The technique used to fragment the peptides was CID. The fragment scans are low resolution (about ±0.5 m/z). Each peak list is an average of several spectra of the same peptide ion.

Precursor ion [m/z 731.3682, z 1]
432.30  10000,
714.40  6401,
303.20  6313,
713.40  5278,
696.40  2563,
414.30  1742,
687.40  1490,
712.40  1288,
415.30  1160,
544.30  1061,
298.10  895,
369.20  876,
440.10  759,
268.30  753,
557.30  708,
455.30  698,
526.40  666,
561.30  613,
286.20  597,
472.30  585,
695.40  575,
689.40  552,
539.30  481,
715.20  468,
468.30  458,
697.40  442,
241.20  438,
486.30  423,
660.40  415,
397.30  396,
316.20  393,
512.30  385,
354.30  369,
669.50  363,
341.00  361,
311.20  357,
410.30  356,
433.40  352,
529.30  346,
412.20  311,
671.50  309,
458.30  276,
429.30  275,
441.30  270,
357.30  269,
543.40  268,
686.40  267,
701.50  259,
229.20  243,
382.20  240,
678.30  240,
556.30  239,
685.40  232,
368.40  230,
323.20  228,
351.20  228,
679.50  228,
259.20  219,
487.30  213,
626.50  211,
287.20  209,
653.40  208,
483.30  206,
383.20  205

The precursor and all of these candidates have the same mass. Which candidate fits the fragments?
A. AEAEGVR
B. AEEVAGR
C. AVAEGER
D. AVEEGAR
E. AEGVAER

D, AVEEGAR.

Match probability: 99%
Assigned peaks: y3 at 303.20, y4 at 432.30, y4-18 at 414.30, y5-17 at 544.30, prec-18 at 713.40, prec-17 at 714.40, y4+i at 433.40